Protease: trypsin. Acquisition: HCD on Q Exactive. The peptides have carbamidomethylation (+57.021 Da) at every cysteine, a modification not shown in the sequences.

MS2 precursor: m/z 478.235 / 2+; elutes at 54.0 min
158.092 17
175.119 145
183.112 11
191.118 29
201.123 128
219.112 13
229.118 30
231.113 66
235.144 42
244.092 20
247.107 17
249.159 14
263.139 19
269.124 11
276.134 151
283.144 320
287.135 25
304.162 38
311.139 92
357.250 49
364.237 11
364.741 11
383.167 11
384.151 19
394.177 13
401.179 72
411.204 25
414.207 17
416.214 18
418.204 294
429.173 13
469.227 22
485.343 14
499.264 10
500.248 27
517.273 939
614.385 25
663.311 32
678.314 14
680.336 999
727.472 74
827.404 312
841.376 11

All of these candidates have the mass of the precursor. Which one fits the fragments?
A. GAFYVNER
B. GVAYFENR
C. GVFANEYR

It's A: GAFYVNER.

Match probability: 99%
Fragment annotation: 158.092 y1-NH3, 175.119 y1, 191.118 int AF-CO, 219.112 int AF, 235.144 int YV-CO, 244.092 int NE, 263.139 int YV, 276.134 b3, 283.144 int FY-CO, 287.135 y2-NH3, 304.162 y2, 311.139 int FY, 401.179 y3-NH3, 414.207 y6++, 418.204 y3, 469.227 p-H2O++, 499.264 y4-H2O, 500.248 y4-NH3, 517.273 y4, 663.311 y5-NH3, 680.336 y5, 827.404 y6